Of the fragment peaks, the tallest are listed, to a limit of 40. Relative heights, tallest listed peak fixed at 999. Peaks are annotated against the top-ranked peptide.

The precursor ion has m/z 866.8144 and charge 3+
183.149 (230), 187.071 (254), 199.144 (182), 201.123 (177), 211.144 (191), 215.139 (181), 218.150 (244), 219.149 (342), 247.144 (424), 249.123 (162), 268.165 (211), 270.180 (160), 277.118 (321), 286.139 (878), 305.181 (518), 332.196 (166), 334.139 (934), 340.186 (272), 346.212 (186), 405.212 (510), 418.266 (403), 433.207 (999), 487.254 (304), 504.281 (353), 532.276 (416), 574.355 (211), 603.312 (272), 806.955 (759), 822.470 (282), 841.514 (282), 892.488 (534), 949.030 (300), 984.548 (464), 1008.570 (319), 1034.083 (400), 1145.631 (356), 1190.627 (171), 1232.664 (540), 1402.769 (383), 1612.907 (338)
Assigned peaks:
| m/z | ion |
|---|---|
| 183.149 | internal PL-CO |
| 187.071 | internal GE |
| 199.144 | internal VV |
| 201.123 | y2-NH3 |
| 211.144 | internal PL |
| 218.150 | y2 |
| 219.149 | internal FV-CO |
| 247.144 | internal FV |
| 249.123 | internal TF |
| 268.165 | internal PLG |
| 270.180 | internal VVA |
| 277.118 | internal EF |
| 286.139 | b3 |
| 305.181 | y3 |
| 334.139 | internal GEF |
| 346.212 | internal FVV |
| 405.212 | a4 |
| 418.266 | y4 |
| 433.207 | b4 |
| 504.281 | a5 |
| 532.276 | b5 |
| 574.355 | y6 |
| 806.955 | y16 2+ |
| 822.470 | y8 |
| 892.488 | y18 2+ |
| 949.030 | y19 2+ |
| 984.548 | y20 2+ |
| 1008.570 | y10 |
| 1034.083 | y21 2+ |
| 1145.631 | y11 |
| 1232.664 | y12 |
| 1402.769 | y14 |
| 1612.907 | y16 |
Best match: VGEFVVAIGNPLGLSHSVTFGVLSAK, almost certain, 99%
Modifications: none; Formula: C120H192N30O34; Theoretical neutral mass: 2597.4217 Da; Intensity explained: 89%; Backbone bonds with an ion: 16 of 25; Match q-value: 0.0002; Protein's organism: Coprothermobacter proteolyticus; Precursor neutral mass: 2597.421 Da; Order not fixed by the main ion series: V1-E3, G9-N10, P11-L12, G13-L14, S17-V18, T19-F20, G21-V22, A25-K26

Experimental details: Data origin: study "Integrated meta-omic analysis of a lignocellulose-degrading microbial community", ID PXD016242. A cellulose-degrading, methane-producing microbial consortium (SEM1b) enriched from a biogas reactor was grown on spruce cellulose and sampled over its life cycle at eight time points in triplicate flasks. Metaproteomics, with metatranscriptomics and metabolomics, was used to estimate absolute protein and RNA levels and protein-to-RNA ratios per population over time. Enzyme: trypsin. Mass spectrometer Q Exactive, fragmentation HCD.